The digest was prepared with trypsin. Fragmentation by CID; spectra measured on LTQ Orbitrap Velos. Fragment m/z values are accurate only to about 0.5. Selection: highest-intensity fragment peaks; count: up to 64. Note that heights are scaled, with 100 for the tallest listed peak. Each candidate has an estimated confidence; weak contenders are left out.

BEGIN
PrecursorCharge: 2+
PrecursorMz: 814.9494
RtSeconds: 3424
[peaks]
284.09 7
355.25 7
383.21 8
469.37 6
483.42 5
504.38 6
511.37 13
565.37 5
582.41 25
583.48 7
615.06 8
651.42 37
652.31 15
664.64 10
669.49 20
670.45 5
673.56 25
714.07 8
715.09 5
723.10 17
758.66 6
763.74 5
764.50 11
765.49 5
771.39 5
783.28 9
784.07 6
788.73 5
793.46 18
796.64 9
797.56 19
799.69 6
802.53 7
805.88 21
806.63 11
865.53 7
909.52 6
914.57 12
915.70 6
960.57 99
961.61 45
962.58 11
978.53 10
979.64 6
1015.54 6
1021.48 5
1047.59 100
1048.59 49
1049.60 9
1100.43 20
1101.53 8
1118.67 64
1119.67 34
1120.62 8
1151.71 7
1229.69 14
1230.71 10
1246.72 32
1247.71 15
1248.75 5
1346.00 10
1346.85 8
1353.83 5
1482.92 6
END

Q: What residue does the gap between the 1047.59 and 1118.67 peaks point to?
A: Observed 71.08, residue mass 71.04, matched to alanine (A).

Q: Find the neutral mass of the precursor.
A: First m/z − 1.00728, then × 2: 1627.884 Da.

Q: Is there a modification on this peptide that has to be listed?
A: Yes. Modification list: oxidation on M11.

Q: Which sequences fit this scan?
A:
1. IAVVQASPVIM[+15.9949]DLEK: very strong

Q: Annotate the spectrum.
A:
ion	m/z
a4	355.25
b4	383.21
a5	483.42
y4	504.38
b5	511.37
b6-NH3	565.37
b6	582.41
b6 isotope	583.48
y5	651.42
y5 isotope	652.31
y12-H2O²⁺	664.64
b7	669.49
b7 isotope	670.45
y12²⁺	673.56
y13-H2O²⁺	714.07
y13²⁺	723.10
y14²⁺	758.66
y6	764.50
y6 isotope	765.49
parent-H2O²⁺	805.88
b9	865.53
y8	960.57
y8 isotope	961.61
b10	978.53
b10 isotope	979.64
y9	1047.59
y9 isotope	1048.59
y10	1118.67
y10 isotope	1119.67
y11-NH3	1229.69
y11-NH3 isotope	1230.71
y11	1246.72
y11 isotope	1247.71
b13	1353.83
b14	1482.92

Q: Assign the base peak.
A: The ion y9 accounts for m/z 1047.59: the last 9 residues (SPVIMDLEK), charge 1+.

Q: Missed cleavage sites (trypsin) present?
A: Zero missed sites.